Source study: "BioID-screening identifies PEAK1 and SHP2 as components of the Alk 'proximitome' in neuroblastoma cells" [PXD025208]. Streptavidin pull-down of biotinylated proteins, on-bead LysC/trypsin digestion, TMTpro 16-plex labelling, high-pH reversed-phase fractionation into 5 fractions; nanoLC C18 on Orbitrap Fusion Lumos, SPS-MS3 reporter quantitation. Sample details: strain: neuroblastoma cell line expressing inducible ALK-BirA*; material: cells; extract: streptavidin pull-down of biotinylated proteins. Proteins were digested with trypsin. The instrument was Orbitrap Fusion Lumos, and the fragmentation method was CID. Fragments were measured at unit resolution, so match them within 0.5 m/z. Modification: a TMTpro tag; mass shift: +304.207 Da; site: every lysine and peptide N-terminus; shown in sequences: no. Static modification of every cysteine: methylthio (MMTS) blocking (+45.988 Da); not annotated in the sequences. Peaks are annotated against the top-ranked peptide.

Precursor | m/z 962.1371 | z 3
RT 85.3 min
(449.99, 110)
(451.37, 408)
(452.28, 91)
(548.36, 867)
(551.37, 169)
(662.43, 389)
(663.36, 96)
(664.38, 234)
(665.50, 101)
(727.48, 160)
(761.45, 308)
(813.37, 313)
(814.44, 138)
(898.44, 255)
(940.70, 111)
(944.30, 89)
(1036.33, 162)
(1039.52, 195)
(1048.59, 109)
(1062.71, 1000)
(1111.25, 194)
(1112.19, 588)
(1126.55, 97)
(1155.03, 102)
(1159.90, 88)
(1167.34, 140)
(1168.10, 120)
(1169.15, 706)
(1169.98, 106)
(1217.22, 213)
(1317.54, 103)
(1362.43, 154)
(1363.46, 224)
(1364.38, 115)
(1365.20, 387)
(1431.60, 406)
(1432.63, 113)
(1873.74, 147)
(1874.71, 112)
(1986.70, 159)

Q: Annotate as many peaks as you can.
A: y5²⁺ (449.99) | y1 (451.37) | y2 (548.36) | b2 (551.37) | y3 (662.43) | y3+i (663.36) | b3 (664.38) | b3+i (665.50) | y10²⁺ (727.48) | y4 (761.45) | b4 (813.37) | b4+i (814.44) | y5 (898.44) | y15²⁺ (1036.33) | b6 (1039.52) | b15²⁺ (1062.71) | y16²⁺ (1111.25) | b16²⁺ (1112.19) | y7 (1126.55) | b17-H2O²⁺ (1159.90) | y17²⁺ (1167.34) | b17²⁺ (1169.15) | y18²⁺ (1217.22) | b8 (1317.54) | b9 (1431.60) | b9+i (1432.63) | b13 (1873.74) | b13+i (1874.71) | b14 (1986.70)

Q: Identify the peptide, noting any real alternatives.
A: FVLCPECENPETDLHVNPK (confidence 99%)

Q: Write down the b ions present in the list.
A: b2, b3, b4, b6, b8, b9, b13, b14, b15, b16 and b17.

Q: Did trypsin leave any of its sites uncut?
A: No.